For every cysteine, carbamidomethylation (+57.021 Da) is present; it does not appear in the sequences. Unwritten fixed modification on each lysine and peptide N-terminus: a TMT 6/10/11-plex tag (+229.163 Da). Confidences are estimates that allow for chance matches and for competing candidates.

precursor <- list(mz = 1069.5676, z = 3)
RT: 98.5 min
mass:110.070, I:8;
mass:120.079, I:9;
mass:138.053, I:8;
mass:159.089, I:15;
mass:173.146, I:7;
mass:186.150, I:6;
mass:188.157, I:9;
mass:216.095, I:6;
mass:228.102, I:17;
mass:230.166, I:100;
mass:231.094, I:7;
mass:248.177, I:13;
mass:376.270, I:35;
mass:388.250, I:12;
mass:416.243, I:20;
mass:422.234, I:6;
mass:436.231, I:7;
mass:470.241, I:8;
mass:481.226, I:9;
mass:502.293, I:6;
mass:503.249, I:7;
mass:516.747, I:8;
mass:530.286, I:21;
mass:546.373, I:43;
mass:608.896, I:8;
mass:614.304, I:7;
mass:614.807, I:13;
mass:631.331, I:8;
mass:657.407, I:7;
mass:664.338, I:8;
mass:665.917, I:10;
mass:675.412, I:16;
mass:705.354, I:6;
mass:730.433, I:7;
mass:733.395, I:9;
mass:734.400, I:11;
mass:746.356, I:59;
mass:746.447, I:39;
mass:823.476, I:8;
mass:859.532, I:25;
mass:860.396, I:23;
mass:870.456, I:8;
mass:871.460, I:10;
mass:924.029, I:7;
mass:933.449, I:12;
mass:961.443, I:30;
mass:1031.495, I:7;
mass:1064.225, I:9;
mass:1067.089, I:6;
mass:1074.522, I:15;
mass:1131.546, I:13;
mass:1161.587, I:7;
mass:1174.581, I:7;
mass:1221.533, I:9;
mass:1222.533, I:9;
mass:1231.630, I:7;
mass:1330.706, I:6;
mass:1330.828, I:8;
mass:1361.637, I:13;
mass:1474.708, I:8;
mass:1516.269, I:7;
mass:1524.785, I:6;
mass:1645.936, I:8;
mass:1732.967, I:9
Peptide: WNTDNTLGTEISWENKLAEGLK (confidence 99%)
Modified residues: only the fixed ones | Chemical formula: C135[13C]12H231N32[15N]3O44 | Calculated mass: 3205.7228 Da | Precursor error: -13.0 ppm | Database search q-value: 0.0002 | From protein: Non-selective voltage-gated ion channel VDAC3 (Vdac3, Q60931) | Residues whose order the peaks leave open: T9-E10, G20-L21
What each peak is: imm W = 159.089, internal NT = 216.095, tag ion = 230.166, internal TE = 231.094, y1 = 376.270, a1 = 388.250, b1 = 416.243, a2 = 502.293, b2 = 530.286, y3 = 546.373, y7++ = 608.896, b3-NH3 = 614.304, b3 = 631.331, y4-H2O = 657.407, y8++ = 665.917, y4 = 675.412, y9++ = 730.433, b4 = 746.356, y5 = 746.447, y10++ = 823.476, y6 = 859.532, b5 = 860.396, a6 = 933.449, b6 = 961.443, y15++ = 1067.089, b7 = 1074.522, b8 = 1131.546, b16++ = 1174.581, y8 = 1330.828, b10 = 1361.637, b11 = 1474.708, y10 = 1645.936, y11 = 1732.967

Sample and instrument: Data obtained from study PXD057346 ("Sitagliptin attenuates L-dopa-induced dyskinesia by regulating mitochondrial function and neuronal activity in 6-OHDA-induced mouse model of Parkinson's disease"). The biological material was derived from Mus musculus. Experimental condition: run type: fraction series; material: striatum; mixed conditions: vehicle + L-dopa and sitagliptin + L-dopa; fraction: fraction 09. Protease: trypsin. Note that the data were acquired on Orbitrap Exploris 240 with HCD fragmentation.